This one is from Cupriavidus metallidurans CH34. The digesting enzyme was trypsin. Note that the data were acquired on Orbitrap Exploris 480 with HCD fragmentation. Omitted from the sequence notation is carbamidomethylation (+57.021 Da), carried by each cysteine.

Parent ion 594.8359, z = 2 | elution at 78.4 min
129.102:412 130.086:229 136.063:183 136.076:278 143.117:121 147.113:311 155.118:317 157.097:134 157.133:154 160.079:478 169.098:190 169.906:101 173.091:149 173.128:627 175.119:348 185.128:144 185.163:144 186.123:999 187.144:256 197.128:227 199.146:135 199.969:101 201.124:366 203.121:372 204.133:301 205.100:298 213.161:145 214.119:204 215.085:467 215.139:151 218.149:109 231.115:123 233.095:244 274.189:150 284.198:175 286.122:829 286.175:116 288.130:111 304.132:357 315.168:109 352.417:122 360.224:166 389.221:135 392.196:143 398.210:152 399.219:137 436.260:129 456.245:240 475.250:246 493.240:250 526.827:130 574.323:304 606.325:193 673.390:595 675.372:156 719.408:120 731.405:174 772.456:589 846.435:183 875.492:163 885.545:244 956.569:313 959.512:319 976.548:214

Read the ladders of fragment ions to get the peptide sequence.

Precursor m/z 594.8359, charge 2+, neutral mass 1187.657 Da.

y series, C-terminal residue first, counted from water plus a proton (19.018):
y1 147.113: +128.095 = K
y2 218.149: +71.036 = A
y4 360.224: +142.075 = tentatively A + A
y5 475.250: +115.026 = D
y6 574.323: +99.073 = V
y7 673.390: +99.067 = V
y8 772.456: +99.066 = V
y9 885.545: +113.089 = L/I
y10 956.569: +71.024 = A
Spacing between the final y ion and MH+: 232.10 = tentatively M + T, order unknown

b series, N-terminal end first, starting from the mass of a proton (1.007):
b2 233.095: +232.088 = tentatively M + T, order unknown
b3 304.132: +71.037 = A

So far the sequence reads <gap 232.088>ALVVVD<gap 142.075>AK, with masses in place of the unread parts. L = Leu or Ile.

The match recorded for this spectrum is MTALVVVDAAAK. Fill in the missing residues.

Gap 232.088 -> MT (232.088)
Gap 142.075 -> AA (142.074)
The whole peptide comes to 1187.658 Da, against 1187.657 measured.

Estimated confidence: 99%
Matched peaks: 129.102 is y_1-H2O, 130.086 is y_1-NH3, 147.113 is y_1, 201.124 is y_2-NH3, 205.100 is a_2, 214.119 is AAA internal, 215.085 is b_2-H2O, 218.149 is y_2, 233.095 is b_2, 284.198 is ALV internal, 286.122 is b_3-H2O, 286.175 is TAL internal, 304.132 is b_3, 360.224 is y_4, 475.250 is y_5, 574.323 is y_6, 673.390 is y_7, 772.456 is y_8, 885.545 is y_9, 956.569 is y_10